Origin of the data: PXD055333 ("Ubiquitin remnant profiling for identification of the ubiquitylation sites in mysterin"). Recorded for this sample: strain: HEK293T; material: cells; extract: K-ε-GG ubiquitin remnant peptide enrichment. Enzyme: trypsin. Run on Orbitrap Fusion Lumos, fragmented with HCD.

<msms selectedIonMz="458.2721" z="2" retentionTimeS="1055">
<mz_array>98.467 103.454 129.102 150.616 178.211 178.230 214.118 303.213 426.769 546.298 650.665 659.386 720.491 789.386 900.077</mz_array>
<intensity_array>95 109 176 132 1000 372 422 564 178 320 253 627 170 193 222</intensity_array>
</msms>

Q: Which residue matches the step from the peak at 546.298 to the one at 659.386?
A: The distance between the peaks is 113.088, which fits the residue mass of leucine or isoleucine (L/I), 113.084.

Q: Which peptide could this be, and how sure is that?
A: KQLQDKR
ID confidence: very likely, 95%
Other possibilities: none

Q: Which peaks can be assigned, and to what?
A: [(659.386, "y5"), (303.213, "y2"), (546.298, "y4")]

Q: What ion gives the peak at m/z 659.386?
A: m/z 659.386, ion y5, the last 5 residues (LQDKR), charge 1+.

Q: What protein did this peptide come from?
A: Guanine nucleotide-binding protein-like 1 (GNL1, P36915), residues 14 to 20.